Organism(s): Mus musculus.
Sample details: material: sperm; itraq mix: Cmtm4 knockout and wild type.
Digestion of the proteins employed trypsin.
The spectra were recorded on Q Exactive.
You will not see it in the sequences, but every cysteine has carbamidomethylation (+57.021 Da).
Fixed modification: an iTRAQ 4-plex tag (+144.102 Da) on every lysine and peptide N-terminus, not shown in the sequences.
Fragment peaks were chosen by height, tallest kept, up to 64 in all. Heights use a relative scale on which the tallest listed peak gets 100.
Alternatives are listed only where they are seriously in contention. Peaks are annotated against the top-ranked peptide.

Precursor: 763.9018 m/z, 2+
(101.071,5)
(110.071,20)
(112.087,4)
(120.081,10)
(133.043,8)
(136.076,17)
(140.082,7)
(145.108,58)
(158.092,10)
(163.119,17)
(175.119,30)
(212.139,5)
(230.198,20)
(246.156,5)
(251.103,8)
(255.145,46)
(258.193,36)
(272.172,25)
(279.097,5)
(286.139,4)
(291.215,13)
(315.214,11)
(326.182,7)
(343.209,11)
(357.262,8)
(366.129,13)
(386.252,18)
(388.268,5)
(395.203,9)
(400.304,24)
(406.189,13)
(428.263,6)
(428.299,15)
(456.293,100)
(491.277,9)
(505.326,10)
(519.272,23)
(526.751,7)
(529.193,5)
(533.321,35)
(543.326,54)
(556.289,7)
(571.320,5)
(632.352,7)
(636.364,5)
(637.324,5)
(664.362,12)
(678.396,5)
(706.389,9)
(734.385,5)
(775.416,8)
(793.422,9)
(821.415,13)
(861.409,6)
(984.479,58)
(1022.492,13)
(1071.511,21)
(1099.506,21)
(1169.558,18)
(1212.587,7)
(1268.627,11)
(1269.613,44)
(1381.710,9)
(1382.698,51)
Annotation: 175.119 = y1 +R, 272.172 = y2 +P, 343.209 = y3 +A, 456.293 = y4 +L, 571.320 = y5 +D, 734.385 = y6 +Y, 821.415 = y7 +S, 984.479 = y8 +Y, 1099.506 = y9 +D, 1212.587 = y10 +L, 1269.613 = y11 +G, 258.193 = b1 +L, 315.214 = b2 +G, 428.299 = b3 +L, 543.326 = b4 +D, 706.389 = b5 +Y, 793.422 = b6 +S, 1071.511 = b8 +YD, 158.092 = y1-NH3, 255.145 = y2-NH3, 326.182 = y3-NH3, 775.416 = b6-H2O, 230.198 = a1, 400.304 = a3, 678.396 = a5, 251.103 = int. YS, 279.097 = int. DY, 286.139 = int. GLD, 366.129 = int. DYS, 529.193 = int. DYSY, 112.087 = imm R-NH3, 136.076 = imm Y, 145.108 = cleaved tag
Candidate: LGLDYSYDLAPR (confidence 99%)
PTMs: only the fixed ones | Calculated monoisotopic mass: 1525.7898 Da | Error: -0.5 ppm | Share of listed intensity explained: 65% | Bond coverage: 11 of 11 | Source protein: Phospholipase B-like 1 (Plbd1, Q8VCI0) | Residues: 423-434 | Organism: Mus musculus | Stretches of unproven order: none